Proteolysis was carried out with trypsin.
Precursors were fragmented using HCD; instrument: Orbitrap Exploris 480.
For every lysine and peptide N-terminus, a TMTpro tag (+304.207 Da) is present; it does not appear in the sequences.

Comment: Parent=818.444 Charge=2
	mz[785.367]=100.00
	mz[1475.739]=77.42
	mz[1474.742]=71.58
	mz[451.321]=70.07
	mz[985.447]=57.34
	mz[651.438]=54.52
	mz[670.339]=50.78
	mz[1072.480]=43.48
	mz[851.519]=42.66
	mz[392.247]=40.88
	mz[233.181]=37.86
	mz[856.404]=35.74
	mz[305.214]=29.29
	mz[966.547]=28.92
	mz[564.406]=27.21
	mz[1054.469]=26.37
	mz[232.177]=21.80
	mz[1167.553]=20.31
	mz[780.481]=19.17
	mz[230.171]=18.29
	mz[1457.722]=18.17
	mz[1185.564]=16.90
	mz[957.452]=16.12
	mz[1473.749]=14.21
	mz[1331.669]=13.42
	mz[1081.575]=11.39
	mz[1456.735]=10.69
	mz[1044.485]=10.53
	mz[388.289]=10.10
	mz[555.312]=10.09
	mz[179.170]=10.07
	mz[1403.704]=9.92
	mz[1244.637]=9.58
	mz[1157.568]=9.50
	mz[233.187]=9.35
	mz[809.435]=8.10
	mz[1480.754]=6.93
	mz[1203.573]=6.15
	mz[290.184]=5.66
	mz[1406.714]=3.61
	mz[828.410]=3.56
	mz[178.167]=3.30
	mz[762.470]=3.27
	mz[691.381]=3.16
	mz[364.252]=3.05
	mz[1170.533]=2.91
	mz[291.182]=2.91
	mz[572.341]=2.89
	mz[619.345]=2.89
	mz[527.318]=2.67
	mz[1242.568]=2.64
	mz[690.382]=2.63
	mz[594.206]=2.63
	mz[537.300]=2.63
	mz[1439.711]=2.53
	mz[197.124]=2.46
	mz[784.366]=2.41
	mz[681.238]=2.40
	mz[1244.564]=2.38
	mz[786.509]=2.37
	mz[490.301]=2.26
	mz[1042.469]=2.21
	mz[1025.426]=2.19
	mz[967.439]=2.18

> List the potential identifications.
SYDDAESLK 0.99

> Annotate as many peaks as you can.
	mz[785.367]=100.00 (b4)
	mz[1475.739]=77.42 (n/a)
	mz[1474.742]=71.58 (n/a)
	mz[451.321]=70.07 (y1)
	mz[985.447]=57.34 (b6)
	mz[651.438]=54.52 (y3)
	mz[670.339]=50.78 (b3)
	mz[1072.480]=43.48 (b7)
	mz[851.519]=42.66 (y5)
	mz[392.247]=40.88 (b1)
	mz[233.181]=37.86 (n/a)
	mz[856.404]=35.74 (b5)
	mz[305.214]=29.29 (whole tag)
	mz[966.547]=28.92 (y6)
	mz[564.406]=27.21 (y2)
	mz[1054.469]=26.37 (b7-18)
	mz[232.177]=21.80 (n/a)
	mz[1167.553]=20.31 (b8-18)
	mz[780.481]=19.17 (y4)
	mz[230.171]=18.29 (n/a)
	mz[1457.722]=18.17 (n/a)
	mz[1185.564]=16.90 (b8)
	mz[957.452]=16.12 (a6)
	mz[1473.749]=14.21 (n/a)
	mz[1331.669]=13.42 (n/a)
	mz[1081.575]=11.39 (y7)
	mz[1456.735]=10.69 (n/a)
	mz[1044.485]=10.53 (a7)
	mz[388.289]=10.10 (n/a)
	mz[555.312]=10.09 (b2)
	mz[179.170]=10.07 (n/a)
	mz[1403.704]=9.92 (n/a)
	mz[1244.637]=9.58 (y8)
	mz[1157.568]=9.50 (a8)
	mz[233.187]=9.35 (n/a)
	mz[809.435]=8.10 (parent-18^2)
	mz[1480.754]=6.93 (n/a)
	mz[1203.573]=6.15 (n/a)
	mz[290.184]=5.66 (n/a)
	mz[1406.714]=3.61 (n/a)
	mz[828.410]=3.56 (a5)
	mz[178.167]=3.30 (n/a)
	mz[762.470]=3.27 (y4-18)
	mz[691.381]=3.16 (n/a)
	mz[364.252]=3.05 (a1)
	mz[1170.533]=2.91 (n/a)
	mz[291.182]=2.91 (n/a)
	mz[572.341]=2.89 (n/a)
	mz[619.345]=2.89 (n/a)
	mz[527.318]=2.67 (a2)
	mz[1242.568]=2.64 (n/a)
	mz[690.382]=2.63 (n/a)
	mz[594.206]=2.63 (n/a)
	mz[537.300]=2.63 (b2-18)
	mz[1439.711]=2.53 (n/a)
	mz[197.124]=2.46 (n/a)
	mz[784.366]=2.41 (n/a)
	mz[681.238]=2.40 (n/a)
	mz[1244.564]=2.38 (n/a)
	mz[786.509]=2.37 (n/a)
	mz[490.301]=2.26 (n/a)
	mz[1042.469]=2.21 (n/a)
	mz[1025.426]=2.19 (n/a)
	mz[967.439]=2.18 (b6-18)

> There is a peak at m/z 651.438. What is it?
Peak m/z 651.438 -> y3: the last 3 residues (SLK), charge 1+.

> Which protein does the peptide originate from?
DNA topoisomerase 2-beta (Top2b, Q64511), residues 530 to 538.

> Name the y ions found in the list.
y1, y2, y3, y4, y5, y6, y7 and y8.